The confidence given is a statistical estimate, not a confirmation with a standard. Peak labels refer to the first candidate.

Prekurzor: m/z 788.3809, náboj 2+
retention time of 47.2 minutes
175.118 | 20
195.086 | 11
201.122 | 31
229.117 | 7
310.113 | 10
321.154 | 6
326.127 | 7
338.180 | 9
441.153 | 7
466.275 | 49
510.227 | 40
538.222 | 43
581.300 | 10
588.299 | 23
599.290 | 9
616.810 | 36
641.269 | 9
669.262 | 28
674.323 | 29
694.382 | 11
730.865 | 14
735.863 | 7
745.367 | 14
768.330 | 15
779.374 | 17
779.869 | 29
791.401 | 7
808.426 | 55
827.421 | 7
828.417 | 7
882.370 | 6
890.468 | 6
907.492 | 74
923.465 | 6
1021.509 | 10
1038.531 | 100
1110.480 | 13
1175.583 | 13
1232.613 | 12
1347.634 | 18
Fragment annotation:
175.118	y1+
338.180	y2+
466.275	y3+
581.300	y4+
694.382	y5+
808.426	y6+
907.492	y7+
1038.531	y8+
1175.583	y9+
588.299	y9++
1232.613	y10+
616.810	y10++
1347.634	y11+
674.323	y11++
730.865	y12++
229.117	b2+
538.222	b5+
669.262	b6+
768.330	b7+
882.370	b8+
1110.480	b10+
321.154	y2-NH3+
791.401	y6-NH3+
890.468	y7-NH3+
1021.509	y8-NH3+
326.127	b6-H2O++
201.122	a2+
510.227	a5+
641.269	a6+
779.374	parent-H2O++
779.869	parent-NH3++
195.086	internal GH
310.113	internal DGH
441.153	internal DGHM
Proposed sequence: DIDGHMVNLDKYR (0.99)
Mods: none; Formula: C67H106N20O22S; Precursor error: -2.5 ppm; Bond coverage: 12 of 12; Organism: Homo sapiens; Residues the ladder does not order: none

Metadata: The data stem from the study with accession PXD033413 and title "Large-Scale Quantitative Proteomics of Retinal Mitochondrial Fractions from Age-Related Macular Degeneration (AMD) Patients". The material is from Homo sapiens. Cleaved with trypsin. Instrument | Orbitrap Fusion Lumos.